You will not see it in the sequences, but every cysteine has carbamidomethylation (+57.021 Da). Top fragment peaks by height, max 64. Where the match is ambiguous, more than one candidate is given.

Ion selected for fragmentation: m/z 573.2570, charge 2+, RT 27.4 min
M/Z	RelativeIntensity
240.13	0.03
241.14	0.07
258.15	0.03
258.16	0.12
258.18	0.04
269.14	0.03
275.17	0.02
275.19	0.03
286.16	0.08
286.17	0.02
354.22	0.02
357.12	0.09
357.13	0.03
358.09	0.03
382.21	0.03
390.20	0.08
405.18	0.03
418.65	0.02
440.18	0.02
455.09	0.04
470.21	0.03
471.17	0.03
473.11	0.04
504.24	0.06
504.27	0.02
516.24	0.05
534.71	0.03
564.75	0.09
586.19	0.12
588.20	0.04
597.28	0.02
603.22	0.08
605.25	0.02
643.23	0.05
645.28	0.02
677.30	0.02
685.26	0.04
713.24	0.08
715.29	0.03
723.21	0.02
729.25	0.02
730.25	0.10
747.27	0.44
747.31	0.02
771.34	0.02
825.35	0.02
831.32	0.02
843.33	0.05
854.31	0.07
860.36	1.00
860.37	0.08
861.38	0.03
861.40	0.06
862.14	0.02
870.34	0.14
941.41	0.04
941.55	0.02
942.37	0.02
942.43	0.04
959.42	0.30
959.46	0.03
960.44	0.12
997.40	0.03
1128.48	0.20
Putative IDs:
1) WVIY[Phospho]NDQK (near certain)
Theoretical neutral mass: 1144.4954 Da | Backbone bonds with an ion: 6 of 7 | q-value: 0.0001 | Protein: Ubiquitin carboxyl-terminal hydrolase 5 (USP5, P45974) | Position in protein: 829-836 | Organism: Homo sapiens | Measured neutral mass: 1144.499 Da
Assignments:
860.36,y6
747.27,y5
959.42,y7
258.16,a2
586.19,int. IY[Phospho]ND
730.25,y5-NH3
564.75,prec-NH3++
357.12,int. IY[Phospho]
286.16,b2
390.20,y3
854.31,b6-NH3
504.24,y4
843.33,y6-NH3
941.41,y7-H2O
258.15,y2-NH3
471.17,int. IY[Phospho]N
275.17,y2
729.25,y5-H2O

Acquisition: Sample: Homo sapiens. Conditions of this sample: strain: HEK293T; material: cell lysate; extract: TiO2 phosphopeptide enrichment. Peptides were generated by digestion with trypsin.